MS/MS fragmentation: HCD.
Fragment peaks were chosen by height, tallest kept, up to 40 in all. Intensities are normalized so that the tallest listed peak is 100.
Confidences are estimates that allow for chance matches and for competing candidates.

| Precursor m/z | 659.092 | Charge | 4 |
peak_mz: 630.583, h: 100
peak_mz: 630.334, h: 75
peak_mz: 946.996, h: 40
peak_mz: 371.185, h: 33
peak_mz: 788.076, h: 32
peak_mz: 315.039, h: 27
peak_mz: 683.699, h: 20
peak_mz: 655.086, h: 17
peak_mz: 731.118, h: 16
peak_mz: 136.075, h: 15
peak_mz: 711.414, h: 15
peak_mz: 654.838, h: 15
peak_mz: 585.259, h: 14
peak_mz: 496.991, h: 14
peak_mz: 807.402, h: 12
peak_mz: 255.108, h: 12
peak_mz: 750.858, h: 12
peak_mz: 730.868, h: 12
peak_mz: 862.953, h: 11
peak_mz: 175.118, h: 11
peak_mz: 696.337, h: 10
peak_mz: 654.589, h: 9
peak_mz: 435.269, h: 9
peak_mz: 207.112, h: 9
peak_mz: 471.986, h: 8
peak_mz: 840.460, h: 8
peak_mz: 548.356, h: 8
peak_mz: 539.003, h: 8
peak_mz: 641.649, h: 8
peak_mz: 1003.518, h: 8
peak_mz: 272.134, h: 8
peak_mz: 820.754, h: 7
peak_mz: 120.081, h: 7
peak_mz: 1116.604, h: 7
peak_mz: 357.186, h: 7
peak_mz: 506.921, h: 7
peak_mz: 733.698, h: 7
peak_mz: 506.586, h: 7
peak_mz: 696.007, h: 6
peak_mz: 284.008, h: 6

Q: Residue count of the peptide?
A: It contains 21 residues.

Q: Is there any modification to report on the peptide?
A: No reportable modification.

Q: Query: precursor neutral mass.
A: The value is 2632.339 Da, the product of (m/z − 1.00728) and 4.

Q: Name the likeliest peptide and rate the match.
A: DRPTDRPAPPREEIYEYIIFR
Conf.: 0.99
Lower-ranked matches: none

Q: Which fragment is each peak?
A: 175.118 [y1], 435.269 [y3], 548.356 [y4], 711.414 [y5], 840.460 [y6], 1003.518 [y7], 1116.604 [y8], 862.953 [y13^2], 946.996 [y15^2], 683.699 [y16^3], 788.076 [y19^3], 272.134 [b2], 585.259 [b5], 371.185 [b6^2], 630.334 [b11^2], 506.586 [b13^3], 641.649 [b16^3], 696.007 [b17^3], 733.698 [b18^3], 255.108 [b2-NH3], 750.858 [b13-NH3^2], 807.402 [b14-NH3^2], 654.589 [parent-H2O^4], 654.838 [parent-NH3^4], 120.081 [F immonium], 136.075 [Y immonium], 506.921 [b13^3+i], 655.086 [parent-NH3^4+i], 696.337 [b17^3+i]

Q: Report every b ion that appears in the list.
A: b2, b5, b6, b11, b13, b16, b17 and b18.

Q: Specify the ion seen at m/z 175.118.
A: For m/z 175.118, the assignment is y1: the last residue (R), charge 1+.

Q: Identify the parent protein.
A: Protein LSM14 homolog B (LSM14B, Q9BX40), residues 50 to 70.